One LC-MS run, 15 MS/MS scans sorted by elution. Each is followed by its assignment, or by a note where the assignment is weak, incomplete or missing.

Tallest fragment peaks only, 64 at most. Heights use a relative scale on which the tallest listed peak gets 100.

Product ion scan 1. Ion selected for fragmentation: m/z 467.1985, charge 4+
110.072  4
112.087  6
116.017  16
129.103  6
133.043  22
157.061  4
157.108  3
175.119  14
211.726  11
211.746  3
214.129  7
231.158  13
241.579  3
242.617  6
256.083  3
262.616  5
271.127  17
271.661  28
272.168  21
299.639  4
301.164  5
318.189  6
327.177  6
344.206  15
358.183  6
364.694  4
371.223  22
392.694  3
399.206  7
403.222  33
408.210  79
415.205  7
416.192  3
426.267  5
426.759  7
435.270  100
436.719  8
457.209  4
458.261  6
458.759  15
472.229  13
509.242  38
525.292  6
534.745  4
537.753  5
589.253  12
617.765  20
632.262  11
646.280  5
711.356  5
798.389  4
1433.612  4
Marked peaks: {"175.12": "y1 +R", "272.17": "y2 +P", "271.66": "y4^2+ +NR", "364.69": "y6^2+ +GE", "408.21": "y7^2+ +S", "509.24": "y9^2+ +SD", "589.25": "y10^2+ +C(cam)", "617.77": "y11^2+ +G", "214.13": "b1 +(cam)-R", "358.18": "b3 +GS", "472.23": "b4 +N", "632.26": "b5 +C(cam)", "157.11": "y1-H2O", "525.29": "y4-NH3", "327.18": "y5-H2O^2+", "711.36": "y6-NH3", "798.39": "y7-NH3", "399.21": "y7-H2O^2+", "457.21": "y8-NH3^2+", "112.09": "immonium R-NH3", "133.04": "immonium C(cam)"}
Best match: (cam)-RGSNC(cam)GC(cam)SDSGENRPR, probability 0.70
Observed mass: 1864.765 Da

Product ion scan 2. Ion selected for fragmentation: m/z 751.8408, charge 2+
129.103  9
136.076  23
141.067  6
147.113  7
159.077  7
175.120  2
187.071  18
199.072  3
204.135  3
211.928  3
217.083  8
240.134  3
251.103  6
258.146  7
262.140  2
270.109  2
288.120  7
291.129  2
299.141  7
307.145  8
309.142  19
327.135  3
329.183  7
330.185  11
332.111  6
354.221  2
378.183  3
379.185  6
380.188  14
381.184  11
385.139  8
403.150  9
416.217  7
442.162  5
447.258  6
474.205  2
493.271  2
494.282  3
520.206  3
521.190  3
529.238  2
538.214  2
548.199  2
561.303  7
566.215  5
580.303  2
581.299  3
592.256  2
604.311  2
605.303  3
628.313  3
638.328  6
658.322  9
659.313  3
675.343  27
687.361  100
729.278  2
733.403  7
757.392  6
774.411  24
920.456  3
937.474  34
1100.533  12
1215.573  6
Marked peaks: {"147.11": "y1 +K", "262.14": "y2 +D", "447.26": "y3 +K(cam)", "561.30": "y4 +N", "675.34": "y5 +N", "774.41": "y6 +V", "937.47": "y7 +Y", "1100.53": "y8 +Y", "1215.57": "y9 +D", "187.07": "b2 +AD", "288.12": "b3 +T", "403.15": "b4 +D", "566.22": "b5 +Y", "729.28": "b6 +Y", "129.10": "y1-H2O", "658.32": "y5-NH3", "757.39": "y6-NH3", "920.46": "y7-NH3", "270.11": "b3-H2O", "385.14": "b4-H2O", "548.20": "b5-H2O", "159.08": "a2", "538.21": "a5", "199.07": "int. DT-H2O", "217.08": "int. DT", "299.14": "int. YY-CO", "327.14": "int. YY", "332.11": "int. DTD", "442.16": "int. DYY", "529.24": "int. NNK(cam)D", "136.08": "immonium Y"}
Best match: ADTDYYVNNK(cam)DK, probability 0.75
Observed mass: 1501.667 Da

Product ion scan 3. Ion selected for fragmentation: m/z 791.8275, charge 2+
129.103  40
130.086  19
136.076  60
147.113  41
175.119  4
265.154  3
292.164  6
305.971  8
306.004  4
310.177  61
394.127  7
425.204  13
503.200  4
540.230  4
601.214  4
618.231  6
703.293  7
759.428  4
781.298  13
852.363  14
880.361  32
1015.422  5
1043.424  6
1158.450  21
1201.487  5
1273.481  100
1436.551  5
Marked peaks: {"147.11": "y1 +K", "310.18": "y2 +Y", "425.20": "y3 +D", "540.23": "y4 +D", "703.29": "y5 +Y", "503.20": "b3 +(cam)-C(cam)ER", "618.23": "b4 +D", "781.30": "b5 +Y", "880.36": "b6 +V", "1043.42": "b7 +Y", "1158.45": "b8 +D", "1273.48": "b9 +D", "1436.55": "b10 +Y", "129.10": "y1-H2O", "130.09": "y1-NH3", "292.16": "y2-H2O", "852.36": "a6", "394.13": "int. YDD", "136.08": "immonium Y"}
Best match: (cam)-C(cam)ERDYVYDDYK, probability 0.60; alternatively C(cam)E(cam)RDYVYDDYK, probability 0.10
The doubt is over which residue is modified.
Observed mass: 1581.640 Da

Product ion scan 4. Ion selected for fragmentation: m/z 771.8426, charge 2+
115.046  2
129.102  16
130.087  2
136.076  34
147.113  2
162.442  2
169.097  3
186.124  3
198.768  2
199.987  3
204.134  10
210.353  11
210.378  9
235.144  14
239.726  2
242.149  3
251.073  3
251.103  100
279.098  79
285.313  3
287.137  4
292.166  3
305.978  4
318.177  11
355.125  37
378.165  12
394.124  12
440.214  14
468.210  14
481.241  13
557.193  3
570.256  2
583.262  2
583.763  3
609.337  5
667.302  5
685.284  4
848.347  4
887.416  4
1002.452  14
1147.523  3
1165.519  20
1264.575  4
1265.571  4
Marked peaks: none made
Best match: unassigned
Observed mass: 1541.671 Da

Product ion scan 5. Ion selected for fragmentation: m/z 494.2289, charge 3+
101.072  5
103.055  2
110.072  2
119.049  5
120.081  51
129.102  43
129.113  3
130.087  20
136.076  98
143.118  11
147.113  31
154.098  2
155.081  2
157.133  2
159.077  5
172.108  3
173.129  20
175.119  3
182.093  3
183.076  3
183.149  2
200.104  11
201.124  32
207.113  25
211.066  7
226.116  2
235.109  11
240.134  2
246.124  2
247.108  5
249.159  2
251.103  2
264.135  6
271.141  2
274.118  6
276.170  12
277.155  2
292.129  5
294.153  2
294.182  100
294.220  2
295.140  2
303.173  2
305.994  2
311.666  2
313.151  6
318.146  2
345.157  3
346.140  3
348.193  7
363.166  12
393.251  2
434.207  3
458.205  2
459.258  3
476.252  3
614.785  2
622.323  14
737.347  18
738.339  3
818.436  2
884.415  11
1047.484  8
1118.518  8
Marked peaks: {"147.11": "y1 +K", "459.26": "y4 +D(-h2o)SK", "622.32": "y5 +Y", "311.67": "y5^2+", "737.35": "y6 +D", "884.42": "y7 +F", "1047.48": "y8 +Y", "1118.52": "y9 +A", "235.11": "b2 +YA", "363.17": "b3 +Q", "434.21": "b4 +A", "129.10": "y1-H2O", "130.09": "y1-NH3", "614.79": "y10-H2O^2+", "345.16": "b3-H2O", "346.14": "b3-NH3", "207.11": "a2", "172.11": "int. AQ-CO", "200.10": "int. AQ", "271.14": "int. AQA", "295.14": "int. D(-h2o)SK-H2O", "313.15": "int. D(-h2o)SK", "101.07": "immonium Q", "120.08": "immonium F", "136.08": "immonium Y"}
Best match: YAQAYFDYD(-h2o)SKK, probability 0.75; alternatively YAQAYFDYDS(-h2o)KK, probability 0.15
The doubt is over which residue is modified.
Observed mass: 1479.665 Da

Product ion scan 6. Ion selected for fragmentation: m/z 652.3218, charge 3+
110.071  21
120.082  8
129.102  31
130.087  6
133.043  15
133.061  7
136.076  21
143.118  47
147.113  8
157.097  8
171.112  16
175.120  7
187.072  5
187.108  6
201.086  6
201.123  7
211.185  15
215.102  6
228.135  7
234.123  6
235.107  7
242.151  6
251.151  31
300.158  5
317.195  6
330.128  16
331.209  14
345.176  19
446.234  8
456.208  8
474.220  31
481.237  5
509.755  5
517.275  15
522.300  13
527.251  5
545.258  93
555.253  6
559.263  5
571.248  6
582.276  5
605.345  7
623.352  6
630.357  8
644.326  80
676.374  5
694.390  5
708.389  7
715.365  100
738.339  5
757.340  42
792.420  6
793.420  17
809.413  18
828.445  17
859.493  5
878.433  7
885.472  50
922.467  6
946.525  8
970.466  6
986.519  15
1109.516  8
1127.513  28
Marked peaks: {"147.11": "y1 +K", "345.18": "y3 +D(-h2o)T", "474.22": "y4 +E", "545.26": "y5 +A", "644.33": "y6 +V", "715.37": "y7 +A", "828.45": "y8 +L", "885.47": "y9 +G", "986.52": "y10 +T", "251.15": "b2 +IH", "522.30": "b5 +TGL", "623.35": "b6 +T", "694.39": "b7 +A", "809.41": "b8 +D", "1127.51": "b11 +C(cam)TG", "129.10": "y1-H2O", "130.09": "y1-NH3", "456.21": "y4-H2O", "527.25": "y5-H2O", "605.35": "b6-H2O", "676.37": "b7-H2O", "1109.52": "b11-H2O", "555.25": "b11-H2O^2+", "143.12": "int. GL-CO", "171.11": "int. GL", "187.07": "int. AD", "201.09": "int. AE", "242.15": "int. GLA", "300.16": "int. VAE", "110.07": "immonium H", "133.04": "immonium C(cam)"}
Best match: IHTGLTADC(cam)TGLAVAED(-h2o)TK, probability 0.75; alternatively IHTGLTADC(cam)TGLAVAEDT(-h2o)K, probability 0.10
The doubt is over which residue is modified.
Observed mass: 1953.944 Da

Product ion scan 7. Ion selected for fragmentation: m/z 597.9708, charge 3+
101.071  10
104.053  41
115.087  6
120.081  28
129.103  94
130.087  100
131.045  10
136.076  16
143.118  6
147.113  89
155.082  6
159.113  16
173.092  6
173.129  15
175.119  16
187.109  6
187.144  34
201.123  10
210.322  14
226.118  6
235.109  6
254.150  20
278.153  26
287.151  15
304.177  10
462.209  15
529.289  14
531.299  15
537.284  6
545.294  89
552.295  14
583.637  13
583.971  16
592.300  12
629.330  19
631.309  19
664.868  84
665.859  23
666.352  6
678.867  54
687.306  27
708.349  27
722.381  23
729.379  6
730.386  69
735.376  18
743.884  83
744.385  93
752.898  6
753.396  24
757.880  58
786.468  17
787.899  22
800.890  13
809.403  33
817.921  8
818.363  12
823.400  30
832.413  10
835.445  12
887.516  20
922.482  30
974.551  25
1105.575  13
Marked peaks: {"147.11": "y1 +K", "278.15": "y2 +M", "531.30": "y5 +PGV", "786.47": "y7 +VR", "887.52": "y8 +T", "974.55": "y9 +S", "1105.58": "y10 +M", "665.86": "y12^2+ +PQ", "545.29": "y14^3+ +FR", "462.21": "b3 +(carb)-DFR", "818.36": "b6 +PQM", "631.31": "b10^2+", "708.35": "b12^2+ +PG", "757.88": "b13^2+ +V", "823.40": "b14^2+ +M", "129.10": "y1-H2O", "130.09": "y1-NH3", "131.05": "a1", "592.30": "parent-NH3^3+", "254.15": "int. PGV", "529.29": "int. FRPQ", "101.07": "immonium Q", "104.05": "immonium M", "120.08": "immonium F"}
Best match: (carb)-DFRPQMSTVRPGVMK, probability 0.80
Observed mass: 1790.891 Da

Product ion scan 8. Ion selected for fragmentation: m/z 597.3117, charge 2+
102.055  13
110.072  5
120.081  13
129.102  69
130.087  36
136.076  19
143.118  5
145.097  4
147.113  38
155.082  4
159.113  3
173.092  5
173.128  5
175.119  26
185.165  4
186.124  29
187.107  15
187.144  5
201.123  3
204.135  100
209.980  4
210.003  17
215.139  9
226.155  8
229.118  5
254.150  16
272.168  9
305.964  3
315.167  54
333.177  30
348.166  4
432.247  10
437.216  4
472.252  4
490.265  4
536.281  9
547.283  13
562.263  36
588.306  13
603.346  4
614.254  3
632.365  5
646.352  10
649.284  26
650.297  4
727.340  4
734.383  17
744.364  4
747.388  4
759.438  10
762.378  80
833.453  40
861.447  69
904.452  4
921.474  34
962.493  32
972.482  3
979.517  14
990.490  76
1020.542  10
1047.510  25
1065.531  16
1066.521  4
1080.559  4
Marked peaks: {"147.11": "y1 +K", "204.14": "y2 +G", "333.18": "y3 +E", "432.25": "y4 +V", "632.37": "y6 +SL", "747.39": "y7 +D", "348.17": "b2 +(fo)-YR", "562.26": "b4 +VD", "762.38": "b6 +SL", "861.45": "b7 +V", "990.49": "b8 +E", "1047.51": "b9 +G", "129.10": "y1-H2O", "130.09": "y1-NH3", "186.12": "y2-H2O", "187.11": "y2-NH3", "315.17": "y3-H2O", "744.36": "b6-H2O", "972.48": "b8-H2O", "734.38": "a6", "833.45": "a7", "962.49": "a8", "588.31": "parent-H2O^2+", "173.13": "int. SL-CO", "201.12": "int. SL", "229.12": "int. VE", "102.06": "immonium E", "136.08": "immonium Y"}
Best match: (fo)-YRVDSLVEGK, probability 0.85
Mass error: +0.0 ppm | Share of listed intensity explained: 72% | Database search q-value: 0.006 | Observed mass: 1192.609 Da

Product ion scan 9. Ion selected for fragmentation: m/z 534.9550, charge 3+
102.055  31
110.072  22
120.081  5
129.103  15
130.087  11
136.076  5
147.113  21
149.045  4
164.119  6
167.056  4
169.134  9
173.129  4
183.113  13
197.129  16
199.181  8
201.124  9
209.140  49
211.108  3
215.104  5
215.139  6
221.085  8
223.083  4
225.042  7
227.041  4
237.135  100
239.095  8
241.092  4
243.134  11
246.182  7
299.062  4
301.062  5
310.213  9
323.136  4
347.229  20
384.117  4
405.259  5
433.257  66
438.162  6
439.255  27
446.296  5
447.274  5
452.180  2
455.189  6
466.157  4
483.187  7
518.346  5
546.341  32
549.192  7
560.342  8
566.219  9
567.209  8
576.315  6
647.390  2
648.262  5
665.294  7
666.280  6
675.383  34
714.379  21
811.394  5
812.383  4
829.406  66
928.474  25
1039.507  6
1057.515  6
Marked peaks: {"147.11": "y1 +K", "246.18": "y2 +V", "347.23": "y3 +T", "446.30": "y4 +V", "560.34": "y5 +N", "714.38": "y7 +GN(-nh3)", "829.41": "y8 +D", "928.47": "y9 +V", "1057.52": "y10 +E", "237.14": "b2 +HV", "433.26": "b4 +PV", "546.34": "b5 +I", "675.38": "b6 +E", "129.10": "y1-H2O", "130.09": "y1-NH3", "215.14": "y4-NH3^2+", "811.39": "y8-H2O", "812.38": "y8-NH3", "1039.51": "y10-H2O", "209.14": "a2", "405.26": "a4", "518.35": "a5", "647.39": "a6", "169.13": "int. VP-CO", "173.13": "int. VT-CO", "183.11": "int. VT-H2O", "197.13": "int. VP", "201.12": "int. VT", "215.10": "int. VD", "243.13": "int. IE", "310.21": "int. PVI", "384.12": "int. DGN(-nh3)N", "439.26": "int. PVIE", "102.06": "immonium E", "110.07": "immonium H"}
Best match: HVPVIEVDGN(-nh3)NVTVK, probability 0.70
Observed mass: 1601.843 Da

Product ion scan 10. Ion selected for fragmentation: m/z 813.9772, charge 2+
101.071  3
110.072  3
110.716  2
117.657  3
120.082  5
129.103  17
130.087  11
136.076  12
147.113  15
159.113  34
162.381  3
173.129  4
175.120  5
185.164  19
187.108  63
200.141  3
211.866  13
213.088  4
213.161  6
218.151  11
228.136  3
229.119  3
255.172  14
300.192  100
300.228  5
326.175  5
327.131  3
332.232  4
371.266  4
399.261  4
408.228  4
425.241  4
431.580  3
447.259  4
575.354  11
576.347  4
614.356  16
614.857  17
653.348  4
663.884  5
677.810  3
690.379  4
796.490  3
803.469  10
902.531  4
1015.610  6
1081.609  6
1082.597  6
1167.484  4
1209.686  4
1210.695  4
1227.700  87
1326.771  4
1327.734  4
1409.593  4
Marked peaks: {"147.11": "y1 +K", "332.23": "y3 +GK", "447.26": "y4 +D", "575.35": "y5 +K", "690.38": "y6 +D", "803.47": "y7 +L", "902.53": "y8 +V", "1015.61": "y9 +L", "1227.70": "y11 +PD", "614.36": "y11^2+", "1326.77": "y12 +V", "663.88": "y12^2+", "187.11": "b2 +SV", "300.19": "b3 +L", "399.26": "b4 +V", "129.10": "y1-H2O", "130.09": "y1-NH3", "1209.69": "y11-H2O", "159.11": "a2", "371.27": "a4", "185.16": "int. VL-CO", "213.09": "int. PD", "213.16": "int. VL", "229.12": "int. DL", "326.18": "int. PDL", "425.24": "int. LVPD", "614.86": "y11^2+ isotope", "1210.70": "y11-H2O isotope"}
Best match: SVLVPDLVLDKDGKK with an M+1 precursor, probability 0.99
Share of listed intensity explained: 78% | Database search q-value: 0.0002 | Observed mass: 1625.940 Da (M+1 peak)

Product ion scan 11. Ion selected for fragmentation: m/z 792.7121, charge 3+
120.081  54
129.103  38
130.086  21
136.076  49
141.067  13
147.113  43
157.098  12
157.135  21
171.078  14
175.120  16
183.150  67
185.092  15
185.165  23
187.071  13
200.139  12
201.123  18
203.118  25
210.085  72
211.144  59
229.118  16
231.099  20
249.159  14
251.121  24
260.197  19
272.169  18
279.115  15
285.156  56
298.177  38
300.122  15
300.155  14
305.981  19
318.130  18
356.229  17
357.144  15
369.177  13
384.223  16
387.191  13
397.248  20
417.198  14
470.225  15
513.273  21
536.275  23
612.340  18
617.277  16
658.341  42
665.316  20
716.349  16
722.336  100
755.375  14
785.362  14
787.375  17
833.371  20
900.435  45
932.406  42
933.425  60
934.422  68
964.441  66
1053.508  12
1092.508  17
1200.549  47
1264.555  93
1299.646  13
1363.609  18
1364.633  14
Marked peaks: {"147.11": "y1 +K", "260.20": "y2 +I", "536.28": "y4 +EM(ox)", "665.32": "y5 +E", "722.34": "y6 +G", "964.44": "y8 +NQ", "1092.51": "y9 +Q", "1264.56": "y11 +GN(deam)", "1363.61": "y12 +V", "787.38": "y14^2+ +PI", "187.07": "b2 +AD", "300.16": "b3 +I", "387.19": "b4 +S", "617.28": "b6 +TE", "716.35": "b7 +V", "900.44": "b9 +SP", "129.10": "y1-H2O", "130.09": "y1-NH3", "658.34": "y6-CH4SO", "833.37": "y7-NH3", "1200.55": "y11-CH4SO", "369.18": "b4-H2O", "470.23": "b5-H2O", "785.36": "b8-H2O", "298.18": "int. SPI", "318.13": "int. STE", "397.25": "int. VSPI", "417.20": "int. DIST"}
Best match: ADISTEVSPIVGN(deam)QNQGEEM(ox)IK, probability 0.90; alternatively ADISTEVSPIVGNQ(deam)NQGEEM(ox)IK, probability 0.05
The doubt is over which residue is modified.
Mass error: -0.7 ppm | Share of listed intensity explained: 46% | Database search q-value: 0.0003 | Observed mass: 2375.114 Da

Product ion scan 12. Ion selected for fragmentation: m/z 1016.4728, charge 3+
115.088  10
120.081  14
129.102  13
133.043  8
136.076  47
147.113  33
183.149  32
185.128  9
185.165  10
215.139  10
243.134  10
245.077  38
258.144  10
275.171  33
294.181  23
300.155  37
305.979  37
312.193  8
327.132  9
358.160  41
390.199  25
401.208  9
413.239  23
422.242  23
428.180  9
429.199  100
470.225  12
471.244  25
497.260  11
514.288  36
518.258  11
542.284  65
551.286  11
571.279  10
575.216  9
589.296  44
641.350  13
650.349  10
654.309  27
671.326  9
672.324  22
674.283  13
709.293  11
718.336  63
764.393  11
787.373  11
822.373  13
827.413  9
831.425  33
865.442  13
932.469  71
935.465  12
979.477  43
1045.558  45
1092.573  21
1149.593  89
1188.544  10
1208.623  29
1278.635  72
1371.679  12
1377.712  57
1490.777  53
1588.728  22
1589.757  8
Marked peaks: {"147.11": "y1 +K", "275.17": "y3 +GA", "390.20": "y4 +D", "518.26": "y5 +Q", "589.30": "y6 +A", "718.34": "y7 +E", "831.43": "y8 +I", "932.47": "y9 +T", "1045.56": "y10 +L", "1208.62": "y11 +Y", "1371.68": "y12 +Y", "1588.73": "y14 +GC(cam)", "470.23": "b5", "571.28": "b6 +T", "672.32": "b7 +T", "129.10": "y1-H2O", "258.14": "y3-NH3", "654.31": "b7-H2O", "294.18": "int. PIT-H2O", "300.16": "int. TTP", "312.19": "int. PIT", "413.24": "int. PITT", "428.18": "int. PSQD", "575.22": "int. PSQDM(ox)", "674.28": "int. PSQDM(ox)V", "133.04": "immonium C(cam)", "136.08": "immonium Y"}
Best match: DGSPITTPSQDM(ox)VLGC(cam)YYLTIEAQDGAK with an M+1 precursor, probability 0.98
Share of listed intensity explained: 42% | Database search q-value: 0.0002 | Observed mass: 3046.397 Da (M+1 peak)

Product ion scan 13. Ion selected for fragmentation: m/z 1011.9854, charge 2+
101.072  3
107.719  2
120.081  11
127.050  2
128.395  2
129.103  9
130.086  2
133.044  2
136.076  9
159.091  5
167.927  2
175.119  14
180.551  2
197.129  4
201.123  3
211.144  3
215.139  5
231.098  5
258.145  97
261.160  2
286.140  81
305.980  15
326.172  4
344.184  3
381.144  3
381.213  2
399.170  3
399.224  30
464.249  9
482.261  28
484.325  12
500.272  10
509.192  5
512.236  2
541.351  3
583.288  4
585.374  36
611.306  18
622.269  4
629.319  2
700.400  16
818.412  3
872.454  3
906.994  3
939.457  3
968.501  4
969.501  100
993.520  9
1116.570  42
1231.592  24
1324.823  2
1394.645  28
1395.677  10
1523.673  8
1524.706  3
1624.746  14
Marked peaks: {"175.12": "y1 +R", "484.33": "y4 +PIV", "585.37": "y5 +T", "700.40": "y6 +D", "872.45": "y8 +GD", "969.50": "y9 +P", "1116.57": "y10 +F", "1231.59": "y11 +D", "1624.75": "y14 +TEY", "286.14": "b2 +(cam)-DL", "399.22": "b3 +L", "500.27": "b4 +T", "629.32": "b5 +E", "381.21": "b3-H2O", "482.26": "b4-H2O", "611.31": "b5-H2O", "258.15": "a2", "197.13": "int. LT-H2O", "211.14": "int. PI", "215.14": "int. LT", "231.10": "int. TE", "326.17": "int. LTE-H2O", "344.18": "int. LTE", "509.19": "int. TEYD", "120.08": "immonium F", "136.08": "immonium Y"}
Best match: (cam)-DLLTEYDFPGDDTPIVR, probability 0.65; alternatively D(cam)LLTEYDFPGDDTPIVR, probability 0.05
The doubt is over which residue is modified.
Observed mass: 2021.956 Da

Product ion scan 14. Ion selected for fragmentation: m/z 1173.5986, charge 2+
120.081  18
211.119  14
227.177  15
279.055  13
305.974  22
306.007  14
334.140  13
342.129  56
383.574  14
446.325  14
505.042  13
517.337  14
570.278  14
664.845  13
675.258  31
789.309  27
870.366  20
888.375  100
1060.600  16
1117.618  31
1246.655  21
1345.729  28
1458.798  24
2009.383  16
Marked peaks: {"517.34": "y5", "1060.60": "y10", "1117.62": "y11 +G", "1246.66": "y12 +E", "1345.73": "y13 +V", "1458.80": "y14 +I", "342.13": "b3 +(+26)-EGE", "675.26": "b6 +FGE", "789.31": "b7 +N", "888.38": "b8 +V", "870.37": "b8-H2O", "334.14": "int. GEF", "120.08": "immonium F"}
Best match: (+26)-EGEFGENVIVEGPLAFDLAVSK, probability 0.40
Observed mass: 2345.183 Da

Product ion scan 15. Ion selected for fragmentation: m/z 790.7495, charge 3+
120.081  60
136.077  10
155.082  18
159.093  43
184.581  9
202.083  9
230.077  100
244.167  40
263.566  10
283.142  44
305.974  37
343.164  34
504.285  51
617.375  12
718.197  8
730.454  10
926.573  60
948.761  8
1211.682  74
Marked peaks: {"244.17": "y2 +PK", "504.29": "y4 +PY", "617.38": "y5 +L", "730.45": "y6 +I", "926.57": "y8 +PV", "1211.68": "y11 +PGM", "230.08": "b2 +DN", "343.16": "b3 +I", "202.08": "a2", "155.08": "int. PG", "283.14": "int. PAN", "120.08": "immonium F", "136.08": "immonium Y", "159.09": "immonium W"}
Best match: DNIVTPANWFPGMPVILPYPK with an M+1 precursor, probability 0.85
Share of listed intensity explained: 89% | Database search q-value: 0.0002 | Observed mass: 2369.227 Da (M+1 peak)

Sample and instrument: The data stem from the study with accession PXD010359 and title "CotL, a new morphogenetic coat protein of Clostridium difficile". Origin (species): Clostridioides difficile 630. Experimental condition: strain: 630; material: spores; extract: total spore proteins, urea 8 M. Enzymatic digestion was performed using trypsin. Tandem mass spectra were obtained on Q Exactive HF by means of HCD fragmentation.